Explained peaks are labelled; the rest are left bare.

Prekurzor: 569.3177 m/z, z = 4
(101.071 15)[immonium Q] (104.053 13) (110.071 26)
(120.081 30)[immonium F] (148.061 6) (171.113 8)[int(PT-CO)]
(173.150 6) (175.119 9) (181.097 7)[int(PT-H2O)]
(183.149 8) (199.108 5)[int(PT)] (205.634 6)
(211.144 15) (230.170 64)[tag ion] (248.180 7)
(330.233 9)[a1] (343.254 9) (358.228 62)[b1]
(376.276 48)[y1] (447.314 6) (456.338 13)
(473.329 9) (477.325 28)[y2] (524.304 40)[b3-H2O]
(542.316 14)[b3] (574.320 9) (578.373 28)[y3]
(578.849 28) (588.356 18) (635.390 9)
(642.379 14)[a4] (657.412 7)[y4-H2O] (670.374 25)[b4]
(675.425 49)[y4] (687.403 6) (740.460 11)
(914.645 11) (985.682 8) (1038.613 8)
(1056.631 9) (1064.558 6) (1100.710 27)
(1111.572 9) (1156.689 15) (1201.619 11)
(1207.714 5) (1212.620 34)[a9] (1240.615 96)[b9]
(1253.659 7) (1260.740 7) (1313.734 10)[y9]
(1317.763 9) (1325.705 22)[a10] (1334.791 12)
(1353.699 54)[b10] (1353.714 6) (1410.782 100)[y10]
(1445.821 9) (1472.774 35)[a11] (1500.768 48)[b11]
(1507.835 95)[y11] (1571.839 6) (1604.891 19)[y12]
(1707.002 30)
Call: (+229.16)-QPSQPPPQEIFVPTTK(+229.16) with a sodium ion in place of a proton (+21.982 Da) (unlocalised), 90%
Source protein: Small proline-rich protein 3 (SPRR3, Q9UBC9)

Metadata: The sample was obtained from Homo sapiens. Enzymatic digestion was performed using trypsin. The mass spectrometer was Q Exactive HF-X. These are deconvoluted peaks, so an ion of higher charge, the precursor included, can appear at its 1+ m/z.